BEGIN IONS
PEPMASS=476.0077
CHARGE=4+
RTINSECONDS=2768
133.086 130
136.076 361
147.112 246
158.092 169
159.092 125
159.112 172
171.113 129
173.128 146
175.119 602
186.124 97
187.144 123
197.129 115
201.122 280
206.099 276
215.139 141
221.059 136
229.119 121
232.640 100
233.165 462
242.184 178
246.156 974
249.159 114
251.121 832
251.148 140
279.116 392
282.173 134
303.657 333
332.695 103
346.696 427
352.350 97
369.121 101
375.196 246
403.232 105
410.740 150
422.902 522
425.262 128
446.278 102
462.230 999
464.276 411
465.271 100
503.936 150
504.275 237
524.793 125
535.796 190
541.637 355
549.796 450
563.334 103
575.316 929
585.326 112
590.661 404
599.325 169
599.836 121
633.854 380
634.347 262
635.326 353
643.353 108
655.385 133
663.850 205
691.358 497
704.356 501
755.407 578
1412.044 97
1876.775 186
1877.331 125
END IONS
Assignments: y1 175.119; y2 246.156; y3 375.196; y4 462.230; y5 575.316; y6 704.356; y11(2+) 633.854; y11(3+) 422.902; y12(2+) 691.358; y13(2+) 755.407; y13(3+) 503.936; y14(3+) 541.637; y15(3+) 590.661; b2 279.116; b5 635.326; b9(2+) 549.796; b10(2+) 599.325; b11(2+) 663.850; y1-NH3 158.092; a2 251.121; int. LS-CO 173.128; int. LS 201.122; int. DL 229.119; int. LK 242.184; y13(3+) iso1 504.275
Best hit: MFLKDLRGHVELSEAR - 0.99
Formula: C83H137N25O24S
Calculated monoisotopic mass: 1899.9989 Da
Error: +1.5 ppm
Matched intensity: 62%
Cleavages seen: 12 of 15
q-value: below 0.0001
Organism: Homo sapiens
Observed mass: 1900.002 Da
Residues whose order the peaks leave open: L6-H9

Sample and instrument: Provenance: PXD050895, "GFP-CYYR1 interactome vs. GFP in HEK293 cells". Species sampled: Homo sapiens. Experimental condition: strain: HEK293; material: cell lysate; extract: GFP-Trap affinity pull-down. The protease here was trypsin. Precursors were fragmented using HCD; instrument: Q Exactive HF-X.